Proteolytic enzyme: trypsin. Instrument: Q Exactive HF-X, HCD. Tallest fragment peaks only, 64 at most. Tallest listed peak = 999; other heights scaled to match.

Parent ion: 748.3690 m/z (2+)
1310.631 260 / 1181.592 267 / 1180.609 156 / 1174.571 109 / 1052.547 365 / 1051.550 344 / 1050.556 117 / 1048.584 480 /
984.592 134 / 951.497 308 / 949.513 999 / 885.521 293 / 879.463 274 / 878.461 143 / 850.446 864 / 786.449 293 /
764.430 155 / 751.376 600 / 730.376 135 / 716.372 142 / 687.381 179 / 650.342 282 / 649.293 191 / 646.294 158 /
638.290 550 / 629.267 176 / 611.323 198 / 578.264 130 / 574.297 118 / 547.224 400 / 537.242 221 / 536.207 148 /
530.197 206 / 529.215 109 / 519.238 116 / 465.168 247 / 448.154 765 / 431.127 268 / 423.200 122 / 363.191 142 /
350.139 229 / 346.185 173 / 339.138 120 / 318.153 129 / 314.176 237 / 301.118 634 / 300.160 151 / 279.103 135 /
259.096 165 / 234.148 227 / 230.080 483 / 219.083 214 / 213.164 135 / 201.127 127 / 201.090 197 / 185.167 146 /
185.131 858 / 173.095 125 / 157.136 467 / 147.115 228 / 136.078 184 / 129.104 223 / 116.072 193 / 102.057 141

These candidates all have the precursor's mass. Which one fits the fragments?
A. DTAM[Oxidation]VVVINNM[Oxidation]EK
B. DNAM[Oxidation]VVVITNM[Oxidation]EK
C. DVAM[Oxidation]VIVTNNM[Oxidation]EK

B fits best. The counts of b and y ions that match are 2 for A, 12 for B and 2 for C.

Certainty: 99%
Peak annotations:
y(8)	949.513
y(7)	850.446
b(4)	448.154
b(3)	301.118
y(6)	751.376
y(5)	638.290
b(2)	230.080
y(9)	1048.584
b(5)	547.224
y(7)-CH4SO	786.449
y(8)-CH4SO	885.521
b(4)-NH3	431.127
y(1)	147.115
y(1)-H2O	129.104
y(4)	537.242
internal-AM[Oxidation]	219.083
b(5)-NH3	530.197
y(6)-CH4SO	687.381
b(6)-NH3	629.267
internal-M[Oxidation]VV	346.185
b(6)	646.294
internal-VI-CO	185.167
p-CH4SO 2+	716.372
imm(E)	102.057
internal-VI	213.164
y(9)-CH4SO	984.592
internal-AM[Oxidation]V	318.153
y(3)	423.200
b(5)-H2O	529.215
Likely interfering peptide: LAEETADISTVESK, charge 2, m/z 746.88; its peaks: b(2) 185.131, y(2) 234.148, b(3) 314.176, y(3) 363.191, y(6) 650.342, y(8) 878.461